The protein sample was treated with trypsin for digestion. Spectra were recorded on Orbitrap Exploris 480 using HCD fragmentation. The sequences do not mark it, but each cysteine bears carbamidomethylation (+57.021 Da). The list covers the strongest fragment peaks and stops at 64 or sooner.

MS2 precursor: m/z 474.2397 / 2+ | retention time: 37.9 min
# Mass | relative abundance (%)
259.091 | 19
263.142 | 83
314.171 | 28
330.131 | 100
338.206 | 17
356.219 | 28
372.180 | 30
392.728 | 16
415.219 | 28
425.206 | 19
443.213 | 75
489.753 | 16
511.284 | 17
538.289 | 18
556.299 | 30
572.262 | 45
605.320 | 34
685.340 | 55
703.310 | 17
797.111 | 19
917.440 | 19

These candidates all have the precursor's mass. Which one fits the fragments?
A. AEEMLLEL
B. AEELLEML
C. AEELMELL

AEELLEML, listed as B. b and y ion matches: 1 for A, 5 for B and 3 for C.

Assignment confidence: 0.95
Labelled peaks: [(330.131, "b3"), (263.142, "y2"), (443.213, "b4"), (685.340, "b6"), (372.180, "EEL internal"), (556.299, "b5"), (356.219, "ELL internal"), (415.219, "a4"), (259.091, "EE internal"), (425.206, "b4-H2O"), (538.289, "b5-H2O"), (338.206, "ELL-H2O internal")]